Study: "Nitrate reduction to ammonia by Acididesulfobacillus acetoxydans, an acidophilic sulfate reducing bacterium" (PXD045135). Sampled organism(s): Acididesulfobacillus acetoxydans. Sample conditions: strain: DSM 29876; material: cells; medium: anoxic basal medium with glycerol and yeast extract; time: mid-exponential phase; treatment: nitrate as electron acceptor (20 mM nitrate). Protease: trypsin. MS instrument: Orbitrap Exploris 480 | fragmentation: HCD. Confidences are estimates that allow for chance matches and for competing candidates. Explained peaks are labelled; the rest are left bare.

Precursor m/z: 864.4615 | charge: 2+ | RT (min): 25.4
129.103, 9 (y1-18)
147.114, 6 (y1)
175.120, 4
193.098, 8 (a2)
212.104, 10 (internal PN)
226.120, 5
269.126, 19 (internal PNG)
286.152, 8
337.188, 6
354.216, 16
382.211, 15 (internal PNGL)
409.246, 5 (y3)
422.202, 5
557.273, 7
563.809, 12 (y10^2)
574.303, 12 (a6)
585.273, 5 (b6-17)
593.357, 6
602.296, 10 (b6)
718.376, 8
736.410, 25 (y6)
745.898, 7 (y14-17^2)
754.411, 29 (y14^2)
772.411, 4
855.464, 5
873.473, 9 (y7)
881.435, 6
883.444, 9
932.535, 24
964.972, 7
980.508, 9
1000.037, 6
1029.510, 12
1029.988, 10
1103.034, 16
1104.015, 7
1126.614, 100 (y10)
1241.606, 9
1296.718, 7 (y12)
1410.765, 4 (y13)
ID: GYPNGLPGVHPMVYVK [confident, 99%]
PTMs: none; Calculated monoisotopic mass: 1726.8865 Da; Precursor mass error: +12.7 ppm; Cleavages seen: 8 of 15; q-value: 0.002; Termini: one end was not made by the enzyme